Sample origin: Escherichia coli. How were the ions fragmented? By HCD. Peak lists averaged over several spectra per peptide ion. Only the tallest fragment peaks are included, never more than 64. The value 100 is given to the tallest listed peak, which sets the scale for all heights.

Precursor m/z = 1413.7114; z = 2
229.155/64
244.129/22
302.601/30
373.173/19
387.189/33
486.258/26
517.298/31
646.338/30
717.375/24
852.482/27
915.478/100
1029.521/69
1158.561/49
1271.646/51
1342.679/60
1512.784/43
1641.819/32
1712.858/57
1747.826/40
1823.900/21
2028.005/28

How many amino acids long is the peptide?
Number of residues: 27.

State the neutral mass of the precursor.
From (m/z − 1.00728) × 2 we get 2825.408 Da.

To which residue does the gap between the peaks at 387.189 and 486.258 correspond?
The gap amounts to 99.069; the matching residue is valine (V) at residue mass 99.068.

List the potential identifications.
GTDIVLGGSWQAEVAALENPTAEQIEK (near certain)

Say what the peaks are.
{"517.298": "y4", "646.338": "y5", "717.375": "y6", "915.478": "y8", "1029.521": "y9", "1158.561": "y10", "1271.646": "y11", "1342.679": "y12", "1512.784": "y14", "1641.819": "y15", "1712.858": "y16", "387.189": "b4", "486.258": "b5", "1823.900": "y17-NH3"}

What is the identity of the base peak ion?
m/z 915.478 is assigned as y8, that is, the last 8 residues (PTAEQIEK), charge 1+.

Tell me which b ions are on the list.
b4 and b5.

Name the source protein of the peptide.
Protein translocase subunit SecA (secA, P10408), residues 510 to 536.